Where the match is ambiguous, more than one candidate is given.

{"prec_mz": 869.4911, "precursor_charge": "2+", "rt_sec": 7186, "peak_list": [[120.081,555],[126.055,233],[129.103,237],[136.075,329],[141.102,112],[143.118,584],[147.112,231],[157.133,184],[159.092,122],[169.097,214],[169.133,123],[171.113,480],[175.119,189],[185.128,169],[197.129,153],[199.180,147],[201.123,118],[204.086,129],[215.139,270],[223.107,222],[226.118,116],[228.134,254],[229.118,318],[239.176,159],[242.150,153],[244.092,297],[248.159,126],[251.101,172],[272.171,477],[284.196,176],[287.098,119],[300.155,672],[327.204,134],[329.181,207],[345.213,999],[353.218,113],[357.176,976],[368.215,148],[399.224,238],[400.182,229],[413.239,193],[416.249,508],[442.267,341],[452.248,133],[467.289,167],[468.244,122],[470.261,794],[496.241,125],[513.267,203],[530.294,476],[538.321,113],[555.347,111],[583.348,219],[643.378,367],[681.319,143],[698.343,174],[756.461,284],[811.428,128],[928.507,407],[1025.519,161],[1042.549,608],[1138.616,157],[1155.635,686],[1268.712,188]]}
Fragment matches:
- y(1), 147.112
- y(2), 248.159
- y(3), 345.213
- y(4), 416.249
- y(5), 530.294
- y(6), 643.378
- y(7), 756.461
- y(9), 928.507
- y(10), 1042.549
- y(11), 1155.635
- y(12), 1268.712
- b(2), 171.113
- b(3), 284.196
- b(4), 399.224
- b(5), 470.261
- b(6), 583.348
- y(1)-H2O, 129.103
- y(3)-H2O, 327.204
- y(5)-NH3, 513.267
- y(10)-NH3, 1025.519
- y(11)-NH3, 1138.616
- b(5)-H2O, 452.248
- a(2), 143.118
- a(5), 442.267
- a(6), 555.347
- int AP-CO, 141.102
- int AI-CO, 157.133
- int AP, 169.097
- int AI, 185.128
- int ID-CO, 201.123
- int LN, 228.134
- int ID, 229.118
- int NGD, 287.098
- int IDA, 300.155
- int LNGD, 400.182
- int IIDA, 413.239
Peptide candidates:
1. GIIDAILNGDILNAPTK - 99%
Calculated mass: 1736.9672 Da; Cleavages seen: 14 of 16; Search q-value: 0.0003

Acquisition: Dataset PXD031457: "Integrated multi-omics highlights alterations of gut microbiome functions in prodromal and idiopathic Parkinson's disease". Sample details: organism: human gut metagenome; material: feces. Digestion was done with trypsin. Note that the instrument was Q Exactive HF.